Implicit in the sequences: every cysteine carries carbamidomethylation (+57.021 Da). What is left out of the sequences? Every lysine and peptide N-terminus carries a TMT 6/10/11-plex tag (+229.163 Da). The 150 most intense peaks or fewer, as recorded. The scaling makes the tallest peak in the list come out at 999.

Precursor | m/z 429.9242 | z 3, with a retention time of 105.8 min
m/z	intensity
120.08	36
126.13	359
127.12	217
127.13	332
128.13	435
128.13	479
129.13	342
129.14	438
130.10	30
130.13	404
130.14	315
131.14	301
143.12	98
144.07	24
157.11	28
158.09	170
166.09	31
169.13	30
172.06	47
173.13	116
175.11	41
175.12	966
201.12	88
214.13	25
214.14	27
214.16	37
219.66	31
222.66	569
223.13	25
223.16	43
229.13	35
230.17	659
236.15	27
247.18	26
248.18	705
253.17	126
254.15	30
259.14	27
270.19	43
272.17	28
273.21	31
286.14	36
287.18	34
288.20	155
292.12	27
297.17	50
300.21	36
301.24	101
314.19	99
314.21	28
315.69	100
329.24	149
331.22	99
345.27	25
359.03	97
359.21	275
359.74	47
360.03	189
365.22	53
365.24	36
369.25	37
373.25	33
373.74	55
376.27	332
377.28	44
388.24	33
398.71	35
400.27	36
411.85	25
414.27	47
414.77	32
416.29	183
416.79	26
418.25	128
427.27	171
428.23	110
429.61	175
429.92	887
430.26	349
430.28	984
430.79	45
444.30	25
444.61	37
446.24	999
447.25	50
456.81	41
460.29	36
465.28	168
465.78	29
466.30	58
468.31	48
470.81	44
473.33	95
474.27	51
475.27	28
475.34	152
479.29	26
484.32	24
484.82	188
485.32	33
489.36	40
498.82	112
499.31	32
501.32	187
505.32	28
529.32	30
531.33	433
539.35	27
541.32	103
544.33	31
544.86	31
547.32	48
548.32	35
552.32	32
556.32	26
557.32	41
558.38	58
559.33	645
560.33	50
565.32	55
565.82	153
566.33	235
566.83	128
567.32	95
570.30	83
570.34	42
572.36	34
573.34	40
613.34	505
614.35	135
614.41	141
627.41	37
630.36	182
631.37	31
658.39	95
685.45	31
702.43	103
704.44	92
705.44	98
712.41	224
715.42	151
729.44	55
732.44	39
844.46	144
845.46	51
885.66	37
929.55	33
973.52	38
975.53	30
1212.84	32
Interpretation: ESIVGEIRR (99%)
Formula: C52[13C]4H99N16[15N]O17 | Bonds covered: 8 of 8 | Protein match: Protein ITPRID2 (ITPRID2, P28290) | Protein positions: 1228-1236 | Precursor neutral mass: 1286.751 Da | Residues whose order the peaks leave open: none
Assignments: {"175.12": "y1", "331.22": "y2", "444.30": "y3", "222.66": "y3++", "287.18": "y4++", "630.36": "y5", "315.69": "y5++", "729.44": "y6", "365.22": "y6++", "929.55": "y8", "465.28": "y8++", "359.21": "b1", "446.24": "b2", "559.33": "b3", "658.39": "b4", "715.42": "b5", "844.46": "b6", "157.11": "y1-H2O", "158.09": "y1-NH3", "314.19": "y2-NH3", "427.27": "y3-NH3", "214.14": "y3-NH3++", "556.32": "y4-NH3", "613.34": "y5-NH3", "712.41": "y6-NH3", "428.23": "b2-H2O", "541.32": "b3-H2O", "418.25": "a2", "531.33": "a3", "429.92": "precursor+++", "173.13": "SI-CO internal", "201.12": "SI internal", "270.19": "IR internal", "286.14": "VGE internal", "230.17": "tag ion", "126.13": "reporter", "127.12": "reporter", "127.13": "reporter", "128.13": "reporter", "128.13": "reporter", "129.13": "reporter", "129.14": "reporter", "130.13": "reporter", "130.14": "reporter", "131.14": "reporter", "223.16": "y3++ iso1", "430.26": "precursor+++ iso1", "447.25": "b2 iso1", "465.78": "y8++ iso1", "560.33": "b3 iso1", "614.35": "y5-NH3 iso1", "631.37": "y5 iso1", "845.46": "b6 iso1"}

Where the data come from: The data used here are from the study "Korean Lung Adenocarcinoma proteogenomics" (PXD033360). Sample source (organism): Homo sapiens. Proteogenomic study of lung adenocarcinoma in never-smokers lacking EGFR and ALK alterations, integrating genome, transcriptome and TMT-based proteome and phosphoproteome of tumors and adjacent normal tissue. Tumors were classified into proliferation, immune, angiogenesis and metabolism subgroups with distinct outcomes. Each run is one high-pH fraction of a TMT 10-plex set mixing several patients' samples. Conditions of this sample: material: lung tissue; clinical group: never-smoker lung adenocarcinoma without EGFR or ALK alteration; extract: tryptic peptides, high-pH reversed-phase fraction, global proteome; fraction: 9. Protease used: trypsin. The spectra come from Q Exactive, and fragmentation was by HCD.